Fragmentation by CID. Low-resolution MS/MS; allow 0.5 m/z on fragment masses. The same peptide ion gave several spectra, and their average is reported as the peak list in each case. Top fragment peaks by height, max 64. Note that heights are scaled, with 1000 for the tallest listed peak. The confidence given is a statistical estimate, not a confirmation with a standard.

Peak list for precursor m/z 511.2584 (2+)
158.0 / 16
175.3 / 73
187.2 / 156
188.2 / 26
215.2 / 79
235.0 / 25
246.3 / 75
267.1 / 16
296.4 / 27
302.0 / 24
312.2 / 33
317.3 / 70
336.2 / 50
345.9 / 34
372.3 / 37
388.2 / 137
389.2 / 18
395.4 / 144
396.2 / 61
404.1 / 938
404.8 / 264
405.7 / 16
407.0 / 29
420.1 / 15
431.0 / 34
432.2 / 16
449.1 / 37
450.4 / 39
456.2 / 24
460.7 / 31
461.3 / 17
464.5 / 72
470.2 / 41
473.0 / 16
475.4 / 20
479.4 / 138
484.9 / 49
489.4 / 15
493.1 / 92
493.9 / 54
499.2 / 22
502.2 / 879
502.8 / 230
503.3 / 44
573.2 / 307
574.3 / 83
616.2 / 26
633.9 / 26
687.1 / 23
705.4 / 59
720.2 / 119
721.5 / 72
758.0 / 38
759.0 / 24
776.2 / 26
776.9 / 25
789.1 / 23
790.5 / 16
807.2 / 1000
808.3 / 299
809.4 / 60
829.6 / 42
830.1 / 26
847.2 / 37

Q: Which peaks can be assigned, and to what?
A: 175.3 y1+ +R, 246.3 y2+ +A, 317.3 y3+ +A, 388.2 y4+ +A, 573.2 y6+ +GQ, 720.2 y7+ +M(+15.99), 807.2 y8+ +S, 404.1 y8++, 215.2 b2+ +TL, 705.4 b7+, 395.4 y8-H2O++, 187.2 a2+, 502.2 parent-H2O++, 389.2 y4+ M+1, 574.3 y6+ M+1, 808.3 y8+ M+1

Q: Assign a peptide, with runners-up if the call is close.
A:
1. TLSM(+15.99)GQAAAR	99%

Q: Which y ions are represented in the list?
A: y1, y2, y3, y4, y6, y7 and y8.